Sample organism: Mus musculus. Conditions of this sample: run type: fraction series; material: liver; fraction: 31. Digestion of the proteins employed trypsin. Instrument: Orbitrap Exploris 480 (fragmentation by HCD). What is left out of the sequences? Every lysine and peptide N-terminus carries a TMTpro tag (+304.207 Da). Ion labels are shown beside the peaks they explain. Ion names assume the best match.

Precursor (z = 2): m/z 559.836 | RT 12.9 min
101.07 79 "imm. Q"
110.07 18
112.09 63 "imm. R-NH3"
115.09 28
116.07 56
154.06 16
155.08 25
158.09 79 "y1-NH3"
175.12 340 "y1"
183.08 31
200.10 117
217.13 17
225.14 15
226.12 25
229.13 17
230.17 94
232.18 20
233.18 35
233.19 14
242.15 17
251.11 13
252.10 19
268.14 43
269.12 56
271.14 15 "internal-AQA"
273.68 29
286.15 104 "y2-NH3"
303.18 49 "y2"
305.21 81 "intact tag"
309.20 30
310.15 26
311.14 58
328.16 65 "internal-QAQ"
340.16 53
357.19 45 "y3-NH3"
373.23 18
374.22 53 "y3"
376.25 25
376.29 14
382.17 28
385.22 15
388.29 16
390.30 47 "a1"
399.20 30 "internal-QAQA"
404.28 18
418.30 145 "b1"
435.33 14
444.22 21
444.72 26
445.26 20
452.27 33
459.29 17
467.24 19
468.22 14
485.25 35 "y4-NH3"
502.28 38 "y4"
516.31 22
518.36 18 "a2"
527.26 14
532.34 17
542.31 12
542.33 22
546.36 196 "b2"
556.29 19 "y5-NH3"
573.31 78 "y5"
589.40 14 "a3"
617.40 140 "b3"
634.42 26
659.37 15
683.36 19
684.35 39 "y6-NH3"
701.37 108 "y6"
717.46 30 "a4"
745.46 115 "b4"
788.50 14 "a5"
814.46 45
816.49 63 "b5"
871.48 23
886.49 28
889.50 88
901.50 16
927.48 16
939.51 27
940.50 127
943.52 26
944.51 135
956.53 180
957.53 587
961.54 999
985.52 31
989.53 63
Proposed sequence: LQAQAQR
Assignment confidence: 99%
Close rivals: none
Modified residues: only the fixed ones
Molecular formula: C41[13C]7H84N14[15N]2O14
Theoretical neutral mass: 1117.6528 Da
Intensity explained: 36%
Bond coverage: 6 of 6
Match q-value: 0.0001
Precursor neutral mass: 1117.657 Da